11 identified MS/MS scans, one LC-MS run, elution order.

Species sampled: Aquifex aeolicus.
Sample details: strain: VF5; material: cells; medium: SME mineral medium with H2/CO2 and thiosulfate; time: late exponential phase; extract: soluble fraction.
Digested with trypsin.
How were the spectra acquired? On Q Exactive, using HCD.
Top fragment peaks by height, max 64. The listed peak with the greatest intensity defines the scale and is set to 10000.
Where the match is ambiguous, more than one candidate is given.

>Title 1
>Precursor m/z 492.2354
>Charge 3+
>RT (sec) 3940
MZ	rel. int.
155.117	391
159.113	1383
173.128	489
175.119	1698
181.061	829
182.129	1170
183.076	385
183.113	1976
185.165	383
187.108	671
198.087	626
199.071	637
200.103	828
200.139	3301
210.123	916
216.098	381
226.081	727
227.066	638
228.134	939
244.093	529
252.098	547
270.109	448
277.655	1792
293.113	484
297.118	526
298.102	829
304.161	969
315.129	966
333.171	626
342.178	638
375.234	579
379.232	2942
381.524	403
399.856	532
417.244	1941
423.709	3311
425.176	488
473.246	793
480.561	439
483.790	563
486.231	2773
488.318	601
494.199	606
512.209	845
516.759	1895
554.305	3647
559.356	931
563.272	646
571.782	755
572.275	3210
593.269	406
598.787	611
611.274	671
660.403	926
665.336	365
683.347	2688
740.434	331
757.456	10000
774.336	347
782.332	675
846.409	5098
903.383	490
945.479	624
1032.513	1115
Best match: QDAQSVYEHLER (99%)
Modifications: none
Formula: C62H95N19O23
Error: -0.3 ppm
Bond coverage: 10 of 11
Protein's organism: Aquifex aeolicus
Peak identities:
159.113,SV-CO internal
175.119,y1
187.108,SV internal
200.103,AQ internal
216.098,a2
226.081,b2-H2O
227.066,b2-NH3
244.093,b2
277.655,y4++
293.113,YE internal
297.118,b3-H2O
298.102,b3-NH3
304.161,y2
315.129,b3
333.171,y5-H2O++
342.178,y5++
417.244,y3
423.709,y6++
425.176,b4-H2O
473.246,y7++
486.231,p-H2O+++
512.209,b5-H2O
516.759,y8++
554.305,y4
571.782,y9-H2O++
572.275,y9-NH3++
611.274,b6-H2O
665.336,y5-H2O
683.347,y5
774.336,b7-H2O
846.409,y6
903.383,b8-H2O
945.479,y7
1032.513,y8
Probable second peptide in the scan: QVPTAILSR [z=2] - b2 228.134, y3 375.234, y4 488.318, y5 559.356, y6 660.403, y7 757.456

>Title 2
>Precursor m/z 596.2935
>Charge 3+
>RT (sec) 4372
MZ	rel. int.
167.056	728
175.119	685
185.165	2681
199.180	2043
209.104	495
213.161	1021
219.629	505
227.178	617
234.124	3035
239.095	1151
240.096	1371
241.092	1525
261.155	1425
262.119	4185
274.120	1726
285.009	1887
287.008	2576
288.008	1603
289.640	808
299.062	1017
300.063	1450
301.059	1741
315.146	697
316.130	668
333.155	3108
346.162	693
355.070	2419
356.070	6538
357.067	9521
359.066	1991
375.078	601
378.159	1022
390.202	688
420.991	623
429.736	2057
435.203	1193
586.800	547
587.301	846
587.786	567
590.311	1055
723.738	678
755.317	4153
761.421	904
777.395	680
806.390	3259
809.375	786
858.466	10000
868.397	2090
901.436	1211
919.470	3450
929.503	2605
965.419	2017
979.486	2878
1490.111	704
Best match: AHGVEM[+15.9949]NLLSEESINK (90%)
Modifications: oxidation on M6
Formula: C74H123N21O28S
Error: +1.1 ppm
Bond coverage: 6 of 15
Protein's organism: Aquifex aeolicus
Peak identities:
209.104,b2
261.155,y2
378.159,b7++
590.311,y5
755.317,b7
806.390,y7
868.397,b8
919.470,y8

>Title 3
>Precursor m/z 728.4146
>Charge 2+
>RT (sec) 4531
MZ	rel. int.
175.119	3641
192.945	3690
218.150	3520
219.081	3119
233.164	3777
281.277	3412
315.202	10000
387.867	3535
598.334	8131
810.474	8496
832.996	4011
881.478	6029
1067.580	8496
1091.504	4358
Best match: FLKGEAPAIVDPAK (90%)
Modifications: none
Formula: C68H110N16O19
Error: +0.9 ppm
Bond coverage: 5 of 13
Peak identities:
218.150,y2
233.164,a2
315.202,y3
598.334,y12++
810.474,y8
1067.580,y11

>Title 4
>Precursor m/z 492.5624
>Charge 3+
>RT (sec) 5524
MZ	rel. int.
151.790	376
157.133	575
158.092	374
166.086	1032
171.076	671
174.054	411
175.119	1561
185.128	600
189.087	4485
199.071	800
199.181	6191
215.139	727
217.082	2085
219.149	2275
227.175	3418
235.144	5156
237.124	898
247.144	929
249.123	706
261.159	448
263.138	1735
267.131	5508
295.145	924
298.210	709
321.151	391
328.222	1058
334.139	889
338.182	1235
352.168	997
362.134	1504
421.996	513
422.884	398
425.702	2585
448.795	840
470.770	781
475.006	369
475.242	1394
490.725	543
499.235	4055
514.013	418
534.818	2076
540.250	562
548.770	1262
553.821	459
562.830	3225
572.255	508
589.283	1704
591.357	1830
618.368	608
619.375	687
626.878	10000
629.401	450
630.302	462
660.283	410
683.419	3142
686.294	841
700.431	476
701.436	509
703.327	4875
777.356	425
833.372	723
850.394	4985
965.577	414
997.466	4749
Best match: DTYVFFNNHYR (99%)
Modifications: none
Formula: C69H90N18O19
Error: +1.6 ppm
Bond coverage: 9 of 10
Protein's organism: Aquifex aeolicus
Peak identities:
158.092,y1-NH3
175.119,y1
189.087,a2
199.071,b2-H2O
217.082,b2
219.149,VF-CO internal
235.144,YV-CO internal
247.144,VF internal
263.138,YV internal
295.145,y4++
338.182,y2
352.168,y5++
362.134,b3-H2O
425.702,y6++
475.242,y3
490.725,y7-NH3++
499.235,y7++
548.770,y8++
572.255,y4-NH3
589.283,y4
630.302,y9++
686.294,y5-NH3
703.327,y5
833.372,y6-NH3
850.394,y6
997.466,y7

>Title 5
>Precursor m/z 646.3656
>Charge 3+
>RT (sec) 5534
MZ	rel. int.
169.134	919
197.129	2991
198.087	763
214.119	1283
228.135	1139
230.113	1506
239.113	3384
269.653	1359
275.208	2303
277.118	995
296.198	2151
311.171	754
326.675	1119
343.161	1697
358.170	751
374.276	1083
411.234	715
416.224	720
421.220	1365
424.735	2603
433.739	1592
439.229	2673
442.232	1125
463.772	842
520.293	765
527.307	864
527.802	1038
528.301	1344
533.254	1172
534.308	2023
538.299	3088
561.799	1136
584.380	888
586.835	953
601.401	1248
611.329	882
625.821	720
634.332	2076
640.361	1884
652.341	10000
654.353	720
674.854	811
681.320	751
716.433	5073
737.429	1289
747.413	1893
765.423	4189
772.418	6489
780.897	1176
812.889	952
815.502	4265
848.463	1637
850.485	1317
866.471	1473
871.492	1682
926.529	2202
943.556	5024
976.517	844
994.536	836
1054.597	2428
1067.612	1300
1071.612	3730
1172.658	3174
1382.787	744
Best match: HTSIVNITQQVDQVVKK (99%)
Modifications: none
Formula: C84H145N25O27
Error: +0.4 ppm
Bond coverage: 12 of 16
Protein's organism: Aquifex aeolicus
Peak identities:
214.119,VN internal
228.135,NI internal
230.113,TQ internal
239.113,b2
269.653,b5++
275.208,y2
326.675,b6++
343.161,QVD internal
358.170,TQQ internal
374.276,y3
411.234,a4
421.220,b4-H2O
424.735,b8-H2O++
433.739,b8++
439.229,b4
442.232,VDQV internal
463.772,y8-NH3++
520.293,b5-H2O
527.307,y9-H2O++
527.802,y9-NH3++
528.301,y9-NH3++ 13C
538.299,b5
561.799,b10++
584.380,y5-NH3
586.835,y10++
601.401,y5
611.329,b11++
634.332,b6-H2O
640.361,p-H2O+++
652.341,b6
716.433,y6
737.429,a7
747.413,b7-H2O
765.423,b7
815.502,y7
848.463,b8-H2O
866.471,b8
926.529,y8-NH3
943.556,y8
976.517,b9-H2O
994.536,b9
1054.597,y9-NH3
1071.612,y9
1172.658,y10

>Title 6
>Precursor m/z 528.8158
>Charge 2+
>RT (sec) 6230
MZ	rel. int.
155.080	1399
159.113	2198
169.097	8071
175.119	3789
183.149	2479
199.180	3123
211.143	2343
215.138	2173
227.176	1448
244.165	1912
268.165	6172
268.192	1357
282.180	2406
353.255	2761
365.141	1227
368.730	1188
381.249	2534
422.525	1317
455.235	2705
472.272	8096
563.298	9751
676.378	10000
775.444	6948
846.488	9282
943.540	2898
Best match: IPAVLGVMTR (99%)
Modifications: none
Formula: C47H85N13O12S
Error: +0.9 ppm
Bond coverage: 6 of 9
Protein's organism: Aquifex aeolicus
Peak identities:
169.097,PA internal
175.119,y1
183.149,a2
211.143,b2
268.165,PAV internal
282.180,b3
353.255,a4
381.249,b4
472.272,y9++
563.298,y5
676.378,y6
775.444,y7
846.488,y8
943.540,y9

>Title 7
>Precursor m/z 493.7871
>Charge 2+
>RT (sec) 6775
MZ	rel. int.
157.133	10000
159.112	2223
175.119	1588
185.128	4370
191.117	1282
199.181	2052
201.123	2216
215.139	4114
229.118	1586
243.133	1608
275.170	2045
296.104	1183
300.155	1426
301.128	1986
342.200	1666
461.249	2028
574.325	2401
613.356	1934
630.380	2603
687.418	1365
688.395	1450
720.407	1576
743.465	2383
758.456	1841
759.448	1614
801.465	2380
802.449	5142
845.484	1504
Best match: ALDLLWQK (99%)
Modifications: none
Formula: C47H75N11O12
Error: -0.0 ppm
Bond coverage: 4 of 7
Protein's organism: Aquifex aeolicus
Peak identities:
157.133,a2
185.128,b2
201.123,LD-CO internal
229.118,LD internal
275.170,y2
300.155,b3
342.200,LDL internal
461.249,y3
687.418,y5
802.449,y6

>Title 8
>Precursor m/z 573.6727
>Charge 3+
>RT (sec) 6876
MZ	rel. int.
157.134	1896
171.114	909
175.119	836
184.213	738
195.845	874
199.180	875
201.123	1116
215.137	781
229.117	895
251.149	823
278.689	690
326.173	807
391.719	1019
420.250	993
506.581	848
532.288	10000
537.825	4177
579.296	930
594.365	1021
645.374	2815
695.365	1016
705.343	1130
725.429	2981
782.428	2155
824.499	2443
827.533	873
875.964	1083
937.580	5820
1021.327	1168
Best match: RPTIASVVLHLPPYR (90%)
Modifications: none
Formula: C80H131N23O19
Error: -1.7 ppm
Bond coverage: 6 of 14
Protein's organism: Aquifex aeolicus
Peak identities:
175.119,y1
215.137,TI internal
251.149,LH internal
391.719,y6++
532.288,y4
537.825,b10++
594.365,b11++
645.374,y5
725.429,b7
782.428,y6
824.499,b8
937.580,b9

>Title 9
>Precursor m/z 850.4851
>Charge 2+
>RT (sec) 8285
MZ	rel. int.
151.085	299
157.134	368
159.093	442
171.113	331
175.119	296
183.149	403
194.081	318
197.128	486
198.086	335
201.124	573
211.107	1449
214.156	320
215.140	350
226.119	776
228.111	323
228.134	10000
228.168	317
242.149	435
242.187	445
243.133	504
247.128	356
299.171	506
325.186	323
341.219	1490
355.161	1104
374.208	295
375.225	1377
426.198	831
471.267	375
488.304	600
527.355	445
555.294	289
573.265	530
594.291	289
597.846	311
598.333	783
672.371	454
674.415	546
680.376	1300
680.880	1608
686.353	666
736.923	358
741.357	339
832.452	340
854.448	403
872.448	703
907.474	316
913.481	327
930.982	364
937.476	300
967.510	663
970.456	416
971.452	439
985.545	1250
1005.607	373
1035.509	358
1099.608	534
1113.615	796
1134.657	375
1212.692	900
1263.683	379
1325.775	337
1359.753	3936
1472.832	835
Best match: VQLPQEAFLSVLKVE (99%)
Modifications: none
Formula: C79H130N18O23
Error: +0.0 ppm
Bond coverage: 10 of 14
Protein's organism: Aquifex aeolicus
Peak identities:
201.124,LS internal
211.107,b2-NH3
214.156,QL-CO internal
226.119,PQ internal
228.134,b2
242.149,QL internal
242.187,LK internal
247.128,y2
341.219,b3
355.161,PQE internal
375.225,y3
426.198,PQEA internal
488.304,y4
573.265,PQEAF internal
674.415,y6
680.376,y12++
680.880,y12++ 13C
686.353,PQEAFL internal
736.923,y13++
913.481,b8
1005.607,y9
1113.615,b10
1134.657,y10
1359.753,y12
1472.832,y13

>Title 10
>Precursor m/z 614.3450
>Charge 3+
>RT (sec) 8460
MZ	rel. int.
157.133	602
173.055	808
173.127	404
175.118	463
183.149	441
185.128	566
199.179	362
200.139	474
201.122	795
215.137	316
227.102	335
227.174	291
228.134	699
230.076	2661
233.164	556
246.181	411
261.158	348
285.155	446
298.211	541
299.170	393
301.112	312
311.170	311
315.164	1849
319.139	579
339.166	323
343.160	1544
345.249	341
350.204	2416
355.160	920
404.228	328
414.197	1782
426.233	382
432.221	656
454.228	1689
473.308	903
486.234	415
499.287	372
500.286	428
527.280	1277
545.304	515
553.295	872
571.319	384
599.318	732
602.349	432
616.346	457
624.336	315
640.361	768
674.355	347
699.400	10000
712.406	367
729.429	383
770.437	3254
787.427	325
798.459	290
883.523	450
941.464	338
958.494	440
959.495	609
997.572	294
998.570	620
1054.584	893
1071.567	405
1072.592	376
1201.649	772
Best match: DGGIAILFGNLAPEGAVVK (99%)
Modifications: none
Formula: C84H137N21O25
Error: +2.0 ppm
Bond coverage: 15 of 18
Protein's organism: Aquifex aeolicus
Peak identities:
157.133,IA-CO internal
173.055,b2
173.127,y3++
185.128,IA internal
199.179,IL-CO internal
200.139,NL-CO internal
227.102,PE internal
227.174,IL internal
228.134,NL internal
230.076,b3
233.164,LF-CO internal
246.181,y2
261.158,LF internal
285.155,GNL internal
298.211,IAI internal
299.170,NLA internal
315.164,a4
319.139,FGN internal
343.160,b4
345.249,y3
350.204,y7++
355.160,APEG internal
414.197,b5
432.221,LFGN internal
454.228,PEGAV internal
473.308,y5
499.287,y10++
527.280,b6
553.295,PEGAVV internal
602.349,y6
640.361,b7
699.400,y7
770.437,y8
787.427,b8
883.523,y9
941.464,b10-NH3
958.494,b10
997.572,y10
1054.584,y11
1071.567,b11
1201.649,y12

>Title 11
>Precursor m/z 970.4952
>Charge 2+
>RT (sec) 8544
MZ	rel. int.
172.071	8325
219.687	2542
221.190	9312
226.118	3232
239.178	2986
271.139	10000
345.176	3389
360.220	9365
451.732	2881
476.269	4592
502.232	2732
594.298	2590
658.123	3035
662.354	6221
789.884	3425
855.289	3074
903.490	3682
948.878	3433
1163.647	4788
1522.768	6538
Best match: GNVFTEEFIQLWIESK (90%)
Modifications: none
Formula: C91H134N20O27
Error: +1.6 ppm
Bond coverage: 7 of 15
Protein's organism: Aquifex aeolicus
Peak identities:
172.071,b2
271.139,b3
345.176,y3-H2O
476.269,y4
502.232,b5-NH3
662.354,y5
903.490,y7
1163.647,y9
1522.768,y12